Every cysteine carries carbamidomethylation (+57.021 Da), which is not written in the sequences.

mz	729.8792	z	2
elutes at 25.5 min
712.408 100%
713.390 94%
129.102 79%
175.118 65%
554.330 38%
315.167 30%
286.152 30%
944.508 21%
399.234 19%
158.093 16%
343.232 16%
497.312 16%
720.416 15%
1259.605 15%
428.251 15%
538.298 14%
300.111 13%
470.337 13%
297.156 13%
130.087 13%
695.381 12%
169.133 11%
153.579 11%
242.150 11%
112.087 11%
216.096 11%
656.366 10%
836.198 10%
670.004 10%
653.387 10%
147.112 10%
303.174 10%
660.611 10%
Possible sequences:
1) KADEAYQVGPGPVK (99%)
Mods: none; Formula: C65H103N17O21; Theoretical neutral mass: 1457.7514 Da; Matched intensity: 34%; Bonds covered: 8 of 13; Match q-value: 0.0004; Protein's organism: Nitrospira moscoviensis
Assignments: y(1)-H2O at 129.102, y(6) at 554.330, b(3) at 315.167, y(9) at 944.508, y(3) at 343.232, y(5) at 497.312, y(12) at 1259.605, b(3)-H2O at 297.156, y(1)-NH3 at 130.087, y(7) at 653.387, y(1) at 147.112

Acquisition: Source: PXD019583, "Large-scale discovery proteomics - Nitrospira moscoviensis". Sample from Nitrospira moscoviensis. Experimental condition: run type: fraction series; strain: M-1; genome: NZ_CP011801.1; material: cells; medium: NOB mineral salts medium with nitrite; setting: membrane bioreactor, steady state; extract: soluble protein fraction, high pH reversed-phase fractionated; fraction: high pH fraction 3. Digestion of the proteins employed trypsin. Acquisition instrument: Q Exactive.